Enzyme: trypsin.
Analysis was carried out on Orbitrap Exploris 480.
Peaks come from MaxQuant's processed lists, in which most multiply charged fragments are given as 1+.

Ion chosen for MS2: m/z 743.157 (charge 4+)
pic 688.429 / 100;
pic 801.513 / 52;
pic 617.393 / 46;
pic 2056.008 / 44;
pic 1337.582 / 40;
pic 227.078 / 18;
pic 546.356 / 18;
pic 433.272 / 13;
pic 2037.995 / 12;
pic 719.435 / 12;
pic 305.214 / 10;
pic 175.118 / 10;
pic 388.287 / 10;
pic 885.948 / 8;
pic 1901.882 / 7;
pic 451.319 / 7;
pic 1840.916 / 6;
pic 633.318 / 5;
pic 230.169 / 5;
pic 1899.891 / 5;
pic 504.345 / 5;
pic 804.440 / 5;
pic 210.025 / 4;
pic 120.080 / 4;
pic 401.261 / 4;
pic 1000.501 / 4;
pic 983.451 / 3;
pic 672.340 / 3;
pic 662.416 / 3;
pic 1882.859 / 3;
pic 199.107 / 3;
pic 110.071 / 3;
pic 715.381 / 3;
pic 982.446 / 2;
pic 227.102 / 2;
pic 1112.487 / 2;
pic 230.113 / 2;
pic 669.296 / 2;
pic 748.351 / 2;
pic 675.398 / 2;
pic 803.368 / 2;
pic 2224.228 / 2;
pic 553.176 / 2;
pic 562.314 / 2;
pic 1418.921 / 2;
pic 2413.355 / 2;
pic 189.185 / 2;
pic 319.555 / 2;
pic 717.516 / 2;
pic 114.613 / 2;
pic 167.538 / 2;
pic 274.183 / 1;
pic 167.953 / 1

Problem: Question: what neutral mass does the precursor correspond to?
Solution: 2968.599 Da, obtained as 4 × (m/z − 1.00728).

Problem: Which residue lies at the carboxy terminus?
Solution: Arginine (R)

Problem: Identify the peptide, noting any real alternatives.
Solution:
1. (tmtpro)-QLAALLGGTAK(tmtpro)PEESFDETLDR [very strong, 99%]

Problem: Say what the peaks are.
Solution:
- imm F, 120.080
- y1, 175.118
- internal-PE-CO, 199.107
- internal-PE, 227.102
- internal-GTA, 230.113
- tag ion, 305.214
- b1, 433.272
- internal-AK(tmtpro), 504.345
- b2, 546.356
- b3, 617.393
- y5, 633.318
- internal-GTAK(tmtpro), 662.416
- y11(2+), 669.296
- b4, 688.429
- y6, 748.351
- b5, 801.513
- y8, 982.446
- y11, 1337.582
- y13, 1840.916
- y16-H2O, 2037.995
- y16, 2056.008